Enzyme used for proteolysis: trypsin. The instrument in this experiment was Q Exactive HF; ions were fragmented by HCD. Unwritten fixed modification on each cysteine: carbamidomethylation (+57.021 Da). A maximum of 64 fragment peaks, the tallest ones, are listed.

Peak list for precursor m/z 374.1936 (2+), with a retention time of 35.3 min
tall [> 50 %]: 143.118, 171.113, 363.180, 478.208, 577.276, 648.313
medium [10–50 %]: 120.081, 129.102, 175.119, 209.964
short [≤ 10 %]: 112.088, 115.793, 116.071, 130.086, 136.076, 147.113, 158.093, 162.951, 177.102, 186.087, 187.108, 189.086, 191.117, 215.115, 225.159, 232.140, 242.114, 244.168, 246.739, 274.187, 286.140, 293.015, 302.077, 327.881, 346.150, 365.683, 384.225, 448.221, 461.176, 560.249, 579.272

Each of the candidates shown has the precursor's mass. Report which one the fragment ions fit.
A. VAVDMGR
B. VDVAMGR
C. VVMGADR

Option: A; peptide: VAVDMGR. Matched b and y ion counts: 7 for A, 4 for B and 2 for C.

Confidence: 99%
Peak identities: 112.088 -> Imm-R-NH3, 143.118 -> a2, 158.093 -> y1-NH3, 171.113 -> b2, 175.119 -> y1, 215.115 -> y2-NH3, 232.140 -> y2, 286.140 -> internal AVD, 346.150 -> y3-NH3, 363.180 -> y3, 365.683 -> precursor-NH3(2+), 461.176 -> y4-NH3, 478.208 -> y4, 560.249 -> y5-NH3, 577.276 -> y5, 648.313 -> y6